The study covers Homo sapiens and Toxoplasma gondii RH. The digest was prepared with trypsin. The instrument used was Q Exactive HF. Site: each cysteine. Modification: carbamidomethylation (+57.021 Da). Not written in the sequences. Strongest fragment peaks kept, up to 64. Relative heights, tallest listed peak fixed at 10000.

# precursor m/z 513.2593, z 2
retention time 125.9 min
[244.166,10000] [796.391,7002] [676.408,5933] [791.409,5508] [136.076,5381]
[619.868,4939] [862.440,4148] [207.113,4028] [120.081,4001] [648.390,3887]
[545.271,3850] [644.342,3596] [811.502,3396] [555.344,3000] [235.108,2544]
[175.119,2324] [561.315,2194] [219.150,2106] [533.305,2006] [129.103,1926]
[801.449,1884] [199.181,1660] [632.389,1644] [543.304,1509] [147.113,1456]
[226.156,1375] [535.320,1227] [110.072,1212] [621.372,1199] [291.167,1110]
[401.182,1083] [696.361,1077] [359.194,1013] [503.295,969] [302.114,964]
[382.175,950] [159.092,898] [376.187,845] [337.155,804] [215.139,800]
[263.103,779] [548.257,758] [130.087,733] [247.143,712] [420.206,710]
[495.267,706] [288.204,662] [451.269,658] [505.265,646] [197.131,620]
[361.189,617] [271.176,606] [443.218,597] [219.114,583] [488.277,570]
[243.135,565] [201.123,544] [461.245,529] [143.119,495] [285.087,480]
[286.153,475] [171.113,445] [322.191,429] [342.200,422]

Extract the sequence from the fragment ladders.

Given a precursor m/z of 513.2593 and a charge of 2+, the neutral mass equals 1024.504 Da.

The y series goes from the C-terminus, and its starting value is water plus a proton (19.018):
y1 147.113: +128.095 = K
y2 244.166: +97.053 = P
y3 359.194: +115.028 = D
y4 545.271: +186.077 = W
y5 644.342: +99.071 = V
y6 791.409: +147.067 = F
y7 862.440: +71.031 = A
The last y ion falls 163.07 short of MH+, which corresponds to Y

We read the b series from the N-terminus, starting from a proton (1.007):
b2 235.108: +234.101 = a gap (could be A + Y, or F + S, or H + P, in either order)
b3 382.175: +147.067 = F

The assignment is YAFVWDPK, and calculation gives its mass as 1024.502 Da.

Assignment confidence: confident
Fragment annotation:
mz,ion
147.113,y_1
244.166,y_2
359.194,y_3
545.271,y_4
644.342,y_5
791.409,y_6
862.440,y_7
235.108,b_2
382.175,b_3
129.103,y_1-H2O
130.087,y_1-NH3
226.156,y_2-H2O
207.113,a_2
219.114,AF internal
219.150,FV-CO internal
247.143,FV internal
286.153,VW internal
302.114,WD internal
401.182,VWD internal
120.081,immonium F
136.076,immonium Y
159.092,immonium W